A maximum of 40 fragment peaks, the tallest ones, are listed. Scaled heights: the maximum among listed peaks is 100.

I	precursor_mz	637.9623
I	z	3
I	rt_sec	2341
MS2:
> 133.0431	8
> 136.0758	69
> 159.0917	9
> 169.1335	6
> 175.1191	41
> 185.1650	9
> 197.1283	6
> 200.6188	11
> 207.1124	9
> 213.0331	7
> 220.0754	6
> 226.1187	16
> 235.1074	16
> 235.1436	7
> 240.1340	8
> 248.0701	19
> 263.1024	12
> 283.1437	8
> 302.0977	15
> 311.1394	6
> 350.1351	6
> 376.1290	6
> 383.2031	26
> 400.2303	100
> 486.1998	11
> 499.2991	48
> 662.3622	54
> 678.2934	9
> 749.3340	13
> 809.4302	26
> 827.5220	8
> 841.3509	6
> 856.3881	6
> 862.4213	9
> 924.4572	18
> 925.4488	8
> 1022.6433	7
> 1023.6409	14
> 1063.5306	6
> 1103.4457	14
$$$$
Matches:
* SC(+57.02)QKSYSFDFYVPQR (confidence 99%)
Molecular formula: C86H122N22O26S
Calculated mass: 1910.8621 Da
Precursor error: +1.5 ppm
Bond coverage: 9 of 14
From protein: Out at first protein homolog (OAF, Q86UD1)
Measured neutral mass: 1910.865 Da
Residues the ladder does not order: S1-C2, K4-S7, P13-Q14
Peak identities: y1 (175.1191) | y3 (400.2303) | y3(2+) (200.6188) | y4 (499.2991) | y5 (662.3622) | y6 (809.4302) | y7 (924.4572) | b2 (248.0701) | b3 (376.1290) | b7 (841.3509) | b9 (1103.4457) | y3-17 (383.2031) | b8-17(2+) (486.1998) | a2 (220.0754) | VP-28 internal (169.1335) | VP internal (197.1283) | SF-28 internal (207.1124) | PQ internal (226.1187) | SF internal (235.1074) | FD internal (263.1024) | FY-28 internal (283.1437) | FY internal (311.1394) | SFD internal (350.1351) | C(cam) immonium (133.0431) | Y immonium (136.0758)

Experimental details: Taxon: Homo sapiens. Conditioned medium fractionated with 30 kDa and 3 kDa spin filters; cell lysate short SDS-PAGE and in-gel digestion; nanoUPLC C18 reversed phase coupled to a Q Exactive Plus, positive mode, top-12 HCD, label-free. Experimental condition: strain: primary adipose-derived stem cells; medium: StemPro E8 serum- and albumin-free medium; time: 24 h preconditioning; method: nanoUPLC C18 reversed phase, Q Exactive Plus, positive mode, label-free. Digestion protease: trypsin. Fragment ions were generated by HCD.